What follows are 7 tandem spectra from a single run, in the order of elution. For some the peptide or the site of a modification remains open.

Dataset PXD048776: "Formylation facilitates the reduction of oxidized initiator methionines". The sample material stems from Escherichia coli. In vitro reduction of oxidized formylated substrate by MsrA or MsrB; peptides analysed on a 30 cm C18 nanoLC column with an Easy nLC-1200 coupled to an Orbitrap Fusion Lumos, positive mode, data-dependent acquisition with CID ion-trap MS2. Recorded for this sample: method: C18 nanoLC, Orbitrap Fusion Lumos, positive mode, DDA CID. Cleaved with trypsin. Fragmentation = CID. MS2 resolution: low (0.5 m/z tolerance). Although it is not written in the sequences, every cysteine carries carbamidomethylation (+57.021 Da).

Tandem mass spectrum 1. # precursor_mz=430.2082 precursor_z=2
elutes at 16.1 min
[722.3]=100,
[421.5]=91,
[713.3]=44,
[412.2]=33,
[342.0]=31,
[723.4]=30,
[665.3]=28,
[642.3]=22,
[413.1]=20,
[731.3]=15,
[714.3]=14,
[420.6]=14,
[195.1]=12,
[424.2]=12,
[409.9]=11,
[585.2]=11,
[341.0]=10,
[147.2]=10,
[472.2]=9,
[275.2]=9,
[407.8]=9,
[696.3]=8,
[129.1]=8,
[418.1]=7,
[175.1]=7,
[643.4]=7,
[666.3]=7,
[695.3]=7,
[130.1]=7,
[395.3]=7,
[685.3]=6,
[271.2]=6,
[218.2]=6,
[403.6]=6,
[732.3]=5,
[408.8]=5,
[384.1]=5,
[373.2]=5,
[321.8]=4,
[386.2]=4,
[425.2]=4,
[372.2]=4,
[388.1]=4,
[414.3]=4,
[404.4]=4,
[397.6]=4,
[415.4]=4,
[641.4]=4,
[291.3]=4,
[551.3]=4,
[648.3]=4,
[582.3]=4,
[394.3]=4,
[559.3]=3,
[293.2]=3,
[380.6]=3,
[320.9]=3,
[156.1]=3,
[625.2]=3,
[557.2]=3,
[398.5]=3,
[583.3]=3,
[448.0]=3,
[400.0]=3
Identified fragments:
| m/z | ion |
|---|---|
| 129.1 | y1-H2O |
| 147.2 | y1 |
| 195.1 | b2 |
| 218.2 | y2 |
| 275.2 | y3 |
| 421.5 | prec-H2O²⁺ |
| 472.2 | b4 |
| 551.3 | y5 |
| 557.2 | a5 |
| 585.2 | b5 |
| 625.2 | b6-NH3 |
| 642.3 | b6 |
| 643.4 | b6+i |
| 648.3 | y6-NH3 |
| 665.3 | y6 |
| 666.3 | y6+i |
| 685.3 | a7 |
| 695.3 | b7-H2O |
| 696.3 | b7-NH3 |
| 713.3 | b7 |
| 714.3 | b7+i |
| 722.3 | y7 |
| 723.4 | y7+i |
Proposed sequence: HGNM(+31.99)LGAK [fairly confident, 90%]
Precursor mass error: +0.1 ppm | Matched intensity: 60% | Source protein: Alanine--tRNA ligase (alaS, Q8X3W8) | Protein positions: 320-327 | Neutral mass: 858.402 Da

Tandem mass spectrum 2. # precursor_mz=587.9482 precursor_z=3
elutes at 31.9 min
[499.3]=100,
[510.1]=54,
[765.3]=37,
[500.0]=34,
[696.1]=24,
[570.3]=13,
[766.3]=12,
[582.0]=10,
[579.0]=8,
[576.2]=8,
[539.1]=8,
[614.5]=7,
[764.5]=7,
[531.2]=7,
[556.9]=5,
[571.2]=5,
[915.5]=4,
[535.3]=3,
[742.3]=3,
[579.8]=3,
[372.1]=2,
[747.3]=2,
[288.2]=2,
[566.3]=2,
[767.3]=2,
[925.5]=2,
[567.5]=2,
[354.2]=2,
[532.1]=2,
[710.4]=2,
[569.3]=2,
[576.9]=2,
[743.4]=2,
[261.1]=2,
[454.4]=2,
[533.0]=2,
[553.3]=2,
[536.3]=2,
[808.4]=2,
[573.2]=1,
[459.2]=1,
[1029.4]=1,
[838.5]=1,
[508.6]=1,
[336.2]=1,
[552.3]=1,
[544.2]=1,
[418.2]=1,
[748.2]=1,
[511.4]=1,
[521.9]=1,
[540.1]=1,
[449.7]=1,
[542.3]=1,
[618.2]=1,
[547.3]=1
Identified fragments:
| m/z | ion |
|---|---|
| 354.2 | b3-H2O |
| 372.1 | b3 |
| 499.3 | y9²⁺ |
| 510.1 | y13³⁺ |
| 535.3 | b4 |
| 539.1 | y14³⁺ |
| 556.9 | y10²⁺ |
| 570.3 | y5-H2O |
| 579.0 | b10-H2O²⁺ |
| 582.0 | prec-H2O³⁺ |
| 614.5 | y11²⁺ |
| 696.1 | y12²⁺ |
| 742.3 | y7 |
| 743.4 | y7+i |
| 747.3 | b6-H2O |
| 748.2 | b6-H2O+i |
| 764.5 | y13²⁺ |
| 765.3 | b6 |
| 766.3 | b6+i |
Proposed sequence: FSHYDDVRPGEVGQR [confident, 99%]
Precursor mass error: -0.2 ppm | Matched intensity: 74% | Source protein: Large ribosomal subunit assembly factor BipA (bipA, P0A3B3) | Protein positions: 469-483 | Neutral mass: 1760.823 Da | Termini: one end was not made by the enzyme

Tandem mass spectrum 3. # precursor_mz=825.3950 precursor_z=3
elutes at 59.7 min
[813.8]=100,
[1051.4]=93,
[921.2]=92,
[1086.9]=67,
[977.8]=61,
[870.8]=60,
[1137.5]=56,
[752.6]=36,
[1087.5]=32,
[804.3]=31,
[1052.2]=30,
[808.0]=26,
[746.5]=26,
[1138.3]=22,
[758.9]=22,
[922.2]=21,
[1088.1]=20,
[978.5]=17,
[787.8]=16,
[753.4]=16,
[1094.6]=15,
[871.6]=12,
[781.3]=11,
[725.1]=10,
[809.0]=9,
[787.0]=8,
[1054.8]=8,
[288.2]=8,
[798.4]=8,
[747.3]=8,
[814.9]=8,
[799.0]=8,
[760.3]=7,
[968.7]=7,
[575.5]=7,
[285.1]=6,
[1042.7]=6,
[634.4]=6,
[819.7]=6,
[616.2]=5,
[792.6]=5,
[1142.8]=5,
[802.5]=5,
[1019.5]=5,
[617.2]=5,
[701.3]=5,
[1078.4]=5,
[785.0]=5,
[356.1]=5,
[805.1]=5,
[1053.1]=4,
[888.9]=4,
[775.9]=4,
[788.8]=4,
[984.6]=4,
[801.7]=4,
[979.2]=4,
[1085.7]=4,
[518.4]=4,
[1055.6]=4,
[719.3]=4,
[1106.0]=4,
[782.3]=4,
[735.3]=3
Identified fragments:
| m/z | ion |
|---|---|
| 285.1 | b3-H2O |
| 288.2 | y2 |
| 356.1 | b4-H2O |
| 518.4 | y8²⁺ |
| 634.4 | b6 |
| 725.1 | y18³⁺ |
| 735.3 | b7 |
| 746.5 | y12²⁺ |
| 787.8 | y20³⁺ |
| 870.8 | y14²⁺ |
| 921.2 | y15²⁺ |
| 977.8 | y16²⁺ |
| 1051.4 | y17²⁺ |
| 1086.9 | y18²⁺ |
| 1137.5 | y19²⁺ |
Proposed sequence: NSTAM(+15.99)LTTFNEVNM(+31.99)KPIMDLR [leaning, 70%] or NSTAM(+15.99)LTTFNEVNMKPIM(+31.99)DLR [doubtful, 15%]
Source protein: Dihydrolipoyllysine-residue succinyltransferase component of 2-oxoglutarate dehydrogenase complex (sucB, P0AFG7) | Protein positions: 197-217 | Neutral mass: 2473.163 Da

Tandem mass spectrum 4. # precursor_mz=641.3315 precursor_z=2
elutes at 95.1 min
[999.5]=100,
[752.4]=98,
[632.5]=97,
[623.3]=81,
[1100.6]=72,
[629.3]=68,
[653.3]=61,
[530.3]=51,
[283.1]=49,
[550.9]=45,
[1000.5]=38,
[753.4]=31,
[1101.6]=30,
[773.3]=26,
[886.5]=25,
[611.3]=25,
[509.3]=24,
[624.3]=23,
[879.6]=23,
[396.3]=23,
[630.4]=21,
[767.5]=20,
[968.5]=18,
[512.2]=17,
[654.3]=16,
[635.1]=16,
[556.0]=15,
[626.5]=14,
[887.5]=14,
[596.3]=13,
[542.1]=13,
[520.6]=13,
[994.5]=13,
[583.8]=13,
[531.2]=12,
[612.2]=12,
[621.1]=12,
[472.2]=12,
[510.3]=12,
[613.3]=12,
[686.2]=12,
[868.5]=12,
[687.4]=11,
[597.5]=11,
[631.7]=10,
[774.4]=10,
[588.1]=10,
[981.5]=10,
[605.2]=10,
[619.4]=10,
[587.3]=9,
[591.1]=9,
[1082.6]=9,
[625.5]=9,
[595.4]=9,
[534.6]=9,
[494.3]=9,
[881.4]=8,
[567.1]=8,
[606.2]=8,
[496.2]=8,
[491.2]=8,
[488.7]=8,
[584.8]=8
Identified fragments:
| m/z | ion |
|---|---|
| 283.1 | y2 |
| 396.3 | y3 |
| 509.3 | y4 |
| 512.2 | b5-H2O |
| 530.3 | b5 |
| 531.2 | b5+i |
| 596.3 | y5 |
| 611.3 | b6-H2O |
| 612.2 | b6-H2O+i |
| 629.3 | b6 |
| 630.4 | b6+i |
| 632.5 | prec-H2O²⁺ |
| 653.3 | y6 |
| 654.3 | y6+i |
| 752.4 | y7 |
| 753.4 | y7+i |
| 773.3 | b8 |
| 774.4 | b8+i |
| 868.5 | b9-H2O |
| 881.4 | y8 |
| 886.5 | b9 |
| 887.5 | b9+i |
| 968.5 | y9 |
| 981.5 | b10-H2O |
| 999.5 | b10 |
| 1000.5 | b10+i |
| 1082.6 | b11-H2O |
| 1100.6 | b11 |
| 1101.6 | b11+i |
Proposed sequence: ELASEVGSLLTY [confident, 99%]
Precursor mass error: -1.2 ppm | Matched intensity: 66% | Source protein: Uracil phosphoribosyltransferase (upp, P0A8F2) | Protein positions: 30-41 | Neutral mass: 1280.648 Da | Termini: one end was not made by the enzyme

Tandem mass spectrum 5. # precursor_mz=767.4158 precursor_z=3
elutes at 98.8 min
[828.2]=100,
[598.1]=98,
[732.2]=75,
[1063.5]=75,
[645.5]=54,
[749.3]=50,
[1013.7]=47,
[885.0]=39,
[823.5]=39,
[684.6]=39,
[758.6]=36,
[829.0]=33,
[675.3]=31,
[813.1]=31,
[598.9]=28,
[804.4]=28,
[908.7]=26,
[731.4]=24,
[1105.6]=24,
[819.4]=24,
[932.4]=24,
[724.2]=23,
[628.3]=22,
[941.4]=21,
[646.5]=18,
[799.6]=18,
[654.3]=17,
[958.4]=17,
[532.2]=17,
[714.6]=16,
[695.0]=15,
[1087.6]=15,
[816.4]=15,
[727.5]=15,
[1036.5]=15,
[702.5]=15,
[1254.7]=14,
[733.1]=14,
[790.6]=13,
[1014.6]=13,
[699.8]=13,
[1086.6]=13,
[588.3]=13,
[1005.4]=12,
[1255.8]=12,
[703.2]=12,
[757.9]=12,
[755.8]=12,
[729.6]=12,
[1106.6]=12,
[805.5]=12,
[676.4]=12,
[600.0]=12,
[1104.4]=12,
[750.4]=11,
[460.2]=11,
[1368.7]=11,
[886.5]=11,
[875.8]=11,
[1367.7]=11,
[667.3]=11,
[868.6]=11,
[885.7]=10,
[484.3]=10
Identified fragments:
| m/z | ion |
|---|---|
| 460.2 | y4 |
| 532.2 | b5 |
| 588.3 | y5 |
| 645.5 | b6 |
| 646.5 | b6+i |
| 675.3 | y6 |
| 676.4 | y6+i |
| 684.6 | b13²⁺ |
| 702.5 | b7 |
| 799.6 | y14²⁺ |
| 804.4 | y7 |
| 805.5 | y7+i |
| 813.1 | b15²⁺ |
| 816.4 | b8 |
| 828.2 | y15²⁺ |
| 885.0 | y16²⁺ |
| 932.4 | y8 |
| 941.4 | y17²⁺ |
| 1013.7 | b19²⁺ |
| 1063.5 | b20²⁺ |
| 1254.7 | b12 |
| 1255.8 | b12+i |
| 1367.7 | b13 |
| 1368.7 | y12 |
Proposed sequence: AAYLLLGNDPLLLQESQDAVR selected as M+1 [confident, 99%]
Matched intensity: 44% | Source protein: DNA polymerase III subunit delta (holA, P28630) | Protein positions: 19-39 | Neutral mass: 2299.226 Da (M+1 peak)

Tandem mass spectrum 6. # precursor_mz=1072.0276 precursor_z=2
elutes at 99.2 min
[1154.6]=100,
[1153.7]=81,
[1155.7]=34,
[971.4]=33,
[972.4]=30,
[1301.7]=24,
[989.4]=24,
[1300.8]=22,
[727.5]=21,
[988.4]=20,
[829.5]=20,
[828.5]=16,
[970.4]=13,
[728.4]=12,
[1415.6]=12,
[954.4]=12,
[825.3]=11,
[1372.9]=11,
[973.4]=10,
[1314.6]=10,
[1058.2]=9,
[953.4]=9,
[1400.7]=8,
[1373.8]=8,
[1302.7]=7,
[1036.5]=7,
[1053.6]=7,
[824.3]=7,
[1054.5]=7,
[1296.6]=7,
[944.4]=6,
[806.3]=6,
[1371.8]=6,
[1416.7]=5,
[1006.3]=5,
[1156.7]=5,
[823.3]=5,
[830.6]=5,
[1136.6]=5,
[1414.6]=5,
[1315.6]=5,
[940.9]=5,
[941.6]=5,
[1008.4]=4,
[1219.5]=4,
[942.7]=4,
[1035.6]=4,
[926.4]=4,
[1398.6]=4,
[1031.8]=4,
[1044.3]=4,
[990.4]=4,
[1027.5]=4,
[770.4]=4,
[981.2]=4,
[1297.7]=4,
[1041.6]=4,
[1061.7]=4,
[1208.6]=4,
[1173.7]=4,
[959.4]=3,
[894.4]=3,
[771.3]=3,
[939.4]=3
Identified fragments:
| m/z | ion |
|---|---|
| 727.5 | y7 |
| 728.4 | y7+i |
| 770.4 | b6 |
| 823.3 | b7-H2O |
| 824.3 | b7-NH3 |
| 828.5 | y8 |
| 941.6 | y9 |
| 970.4 | b8-H2O |
| 971.4 | b8-NH3 |
| 988.4 | b8 |
| 1153.7 | y11 |
| 1296.6 | b11-NH3 |
| 1297.7 | b11-NH3+i |
| 1300.8 | y12 |
| 1371.8 | y13 |
| 1414.6 | b12 |
Proposed sequence: TYFDNEAFPDLTPELGALK selected as M+2 [leaning, 65%] or TYFDN(+0.98)EAFPDLTPELGALK selected as M+1 [doubtful, 25%]
Source protein: Phosphoglycerol transferase I (mdoB, Q8XB59) | Protein positions: 175-193 | Neutral mass: 2142.041 Da (M+2 peak)

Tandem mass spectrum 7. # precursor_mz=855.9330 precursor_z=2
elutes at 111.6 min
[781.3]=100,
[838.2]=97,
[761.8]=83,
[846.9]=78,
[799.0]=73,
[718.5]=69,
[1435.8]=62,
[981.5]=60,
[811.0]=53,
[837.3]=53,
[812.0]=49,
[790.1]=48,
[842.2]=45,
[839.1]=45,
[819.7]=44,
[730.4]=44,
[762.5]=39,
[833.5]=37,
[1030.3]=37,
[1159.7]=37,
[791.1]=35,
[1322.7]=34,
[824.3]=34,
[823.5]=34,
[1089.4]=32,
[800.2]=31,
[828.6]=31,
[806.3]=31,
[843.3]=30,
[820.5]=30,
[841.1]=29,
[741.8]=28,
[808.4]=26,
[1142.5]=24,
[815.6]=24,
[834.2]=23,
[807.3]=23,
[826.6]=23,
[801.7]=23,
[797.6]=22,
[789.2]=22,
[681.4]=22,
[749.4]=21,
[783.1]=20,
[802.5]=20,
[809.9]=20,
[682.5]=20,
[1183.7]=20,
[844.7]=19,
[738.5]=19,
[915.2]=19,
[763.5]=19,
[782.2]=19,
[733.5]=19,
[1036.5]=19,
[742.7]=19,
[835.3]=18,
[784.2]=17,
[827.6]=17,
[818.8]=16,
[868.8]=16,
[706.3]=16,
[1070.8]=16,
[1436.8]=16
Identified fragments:
| m/z | ion |
|---|---|
| 681.4 | y6 |
| 730.4 | b7 |
| 826.6 | b8-H2O |
| 846.9 | prec-H2O²⁺ |
| 981.5 | y9 |
| 1142.5 | b11-NH3 |
| 1159.7 | b11 |
| 1322.7 | b12 |
| 1435.8 | b13 |
| 1436.8 | b13+i |
Proposed sequence: FAIIDAVNGEEYLSGL [fairly confident, 90%]
Precursor mass error: +0.1 ppm | Matched intensity: 18% | Source protein: Acetate kinase (ackA, P0A6A5) | Protein positions: 18-33 | Neutral mass: 1709.851 Da | Termini: one end was not made by the enzyme